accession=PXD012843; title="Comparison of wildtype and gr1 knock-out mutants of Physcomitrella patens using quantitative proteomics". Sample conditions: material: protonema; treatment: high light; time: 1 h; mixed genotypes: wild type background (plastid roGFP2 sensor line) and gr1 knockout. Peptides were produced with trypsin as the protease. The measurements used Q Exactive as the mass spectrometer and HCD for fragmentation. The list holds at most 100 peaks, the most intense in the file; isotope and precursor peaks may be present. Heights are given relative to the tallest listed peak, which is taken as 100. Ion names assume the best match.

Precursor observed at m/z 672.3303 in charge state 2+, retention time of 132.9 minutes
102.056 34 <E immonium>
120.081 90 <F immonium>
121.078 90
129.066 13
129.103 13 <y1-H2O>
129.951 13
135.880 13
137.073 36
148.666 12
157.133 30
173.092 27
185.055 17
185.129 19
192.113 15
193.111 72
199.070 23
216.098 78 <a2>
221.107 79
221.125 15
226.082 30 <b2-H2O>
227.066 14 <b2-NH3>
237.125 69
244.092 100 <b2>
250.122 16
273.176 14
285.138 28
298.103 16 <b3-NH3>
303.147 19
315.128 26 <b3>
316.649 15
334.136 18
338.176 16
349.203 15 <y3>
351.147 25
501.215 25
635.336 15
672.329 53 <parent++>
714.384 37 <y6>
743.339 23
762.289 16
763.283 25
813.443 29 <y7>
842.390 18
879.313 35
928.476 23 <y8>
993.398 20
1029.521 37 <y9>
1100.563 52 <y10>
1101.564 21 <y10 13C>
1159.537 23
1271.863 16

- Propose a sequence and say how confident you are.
  NEATDVFFATTK
Probability: 0.99
Next best: none

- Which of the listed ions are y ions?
  y3, y6, y7, y8, y9 and y10.

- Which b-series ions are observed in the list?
  b2 and b3.